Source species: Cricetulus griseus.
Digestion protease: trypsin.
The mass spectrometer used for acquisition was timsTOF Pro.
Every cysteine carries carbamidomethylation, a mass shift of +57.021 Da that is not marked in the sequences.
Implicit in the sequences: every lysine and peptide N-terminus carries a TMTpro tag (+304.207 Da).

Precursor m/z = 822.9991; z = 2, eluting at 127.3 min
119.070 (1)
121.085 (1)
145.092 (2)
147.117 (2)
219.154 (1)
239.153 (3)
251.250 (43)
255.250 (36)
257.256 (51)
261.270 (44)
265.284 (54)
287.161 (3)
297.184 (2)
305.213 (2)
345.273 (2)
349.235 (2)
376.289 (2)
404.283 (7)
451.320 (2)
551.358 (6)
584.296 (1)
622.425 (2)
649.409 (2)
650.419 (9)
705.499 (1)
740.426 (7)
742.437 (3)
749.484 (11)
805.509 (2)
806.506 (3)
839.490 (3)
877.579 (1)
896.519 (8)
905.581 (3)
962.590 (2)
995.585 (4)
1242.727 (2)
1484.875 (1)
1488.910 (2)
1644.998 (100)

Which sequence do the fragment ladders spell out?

The uncharged mass of the precursor at m/z 822.9991 (2+) is 1643.984 Da.

y-ion ladder, read starting at the C-terminus, from H2O plus a proton (19.018):
y1 451.320: +432.302 = K(+304.21)
y? 740.426: +289.106 = an unread stretch
y? 839.490: +99.064 = V
y? 896.519: +57.029 = G
y? 995.585: +99.066 = V
From: last y ion; to: whole peptide (MH+); difference: 649.41 = an unread stretch

b ladder, starting at 1.007 for a proton, read from the N-terminus:
b1 404.283: +403.276 = V with the terminal +304.21
b2 551.358: +147.075 = F
b3 650.419: +99.061 = V
b4 749.484: +99.065 = V
b5 806.506: +57.022 = G
b6 905.581: +99.075 = V
b7 962.590: +57.009 = G
Difference between MH+ less water and the last b ion: 664.39 = an unread stretch

Between the cleavages of b 962.590 and y 451.320, by the precursor mass: 232.09 = a mass that would fit M + T

That gives VFVVGVG(232.09 Da)K; these steps do not settle the rest.

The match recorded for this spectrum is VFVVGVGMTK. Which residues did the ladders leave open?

MT accounts for the 232.09 gap (calc. 232.088).
Total: 1643.993 Da calculated, 1643.984 Da from the precursor.

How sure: very high, 99%
Identified fragments: y1 at 451.32; y4 at 740.43; y5 at 839.49; y6 at 896.52; y7 at 995.59; b1 at 404.28; b2 at 551.36; b3 at 650.42; b4 at 749.48; b5 at 806.51; b6 at 905.58; b7 at 962.59; a1 at 376.29; a3 at 622.43; a6 at 877.58; prec at 1645.00; whole tag at 305.21